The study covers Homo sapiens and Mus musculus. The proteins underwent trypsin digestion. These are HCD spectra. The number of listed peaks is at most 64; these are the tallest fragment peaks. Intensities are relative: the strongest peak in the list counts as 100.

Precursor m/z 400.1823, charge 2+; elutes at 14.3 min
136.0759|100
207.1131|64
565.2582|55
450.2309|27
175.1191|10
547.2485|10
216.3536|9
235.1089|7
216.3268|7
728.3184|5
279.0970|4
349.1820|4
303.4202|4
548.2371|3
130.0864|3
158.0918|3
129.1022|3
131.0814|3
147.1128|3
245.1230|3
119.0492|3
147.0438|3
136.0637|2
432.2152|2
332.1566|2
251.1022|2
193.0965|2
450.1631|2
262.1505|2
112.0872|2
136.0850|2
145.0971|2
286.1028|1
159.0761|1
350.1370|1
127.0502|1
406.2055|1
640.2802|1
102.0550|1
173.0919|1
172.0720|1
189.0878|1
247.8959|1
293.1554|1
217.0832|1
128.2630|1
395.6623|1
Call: AYDTSSR (0.99)
PTMs: none
Precursor mass error: -0.9 ppm
Explained intensity: 84%
Backbone bonds with an ion: 6 of 6
Source protein: Scavenger receptor cysteine-rich domain-containing protein DMBT1 (Dmbt1, Q60997)
Taxon: Mus musculus
Measured neutral mass: 798.350 Da
Interpreted peaks:
136.0759|100 imm Y
207.1131|64 a2
565.2582|55 y5
450.2309|27 y4
175.1191|10 y1
547.2485|10 y5-H2O
216.3536|9 n/a
235.1089|7 b2
216.3268|7 n/a
728.3184|5 y6
279.0970|4 internal YD
349.1820|4 y3
303.4202|4 n/a
548.2371|3 y5-NH3
130.0864|3 n/a
158.0918|3 y1-NH3
129.1022|3 n/a
131.0814|3 n/a
147.1128|3 n/a
245.1230|3 y2-NH3
119.0492|3 n/a
147.0438|3 n/a
136.0637|2 n/a
432.2152|2 y4-H2O
332.1566|2 y3-NH3
251.1022|2 internal YD-CO
193.0965|2 n/a
450.1631|2 n/a
262.1505|2 y2
112.0872|2 imm R-NH3
136.0850|2 n/a
145.0971|2 n/a
286.1028|1 n/a
159.0761|1 n/a
350.1370|1 b3
127.0502|1 n/a
406.2055|1 n/a
640.2802|1 n/a
102.0550|1 n/a
173.0919|1 n/a
172.0720|1 n/a
189.0878|1 internal TS
247.8959|1 n/a
293.1554|1 n/a
217.0832|1 internal DT
128.2630|1 n/a
395.6623|1 n/a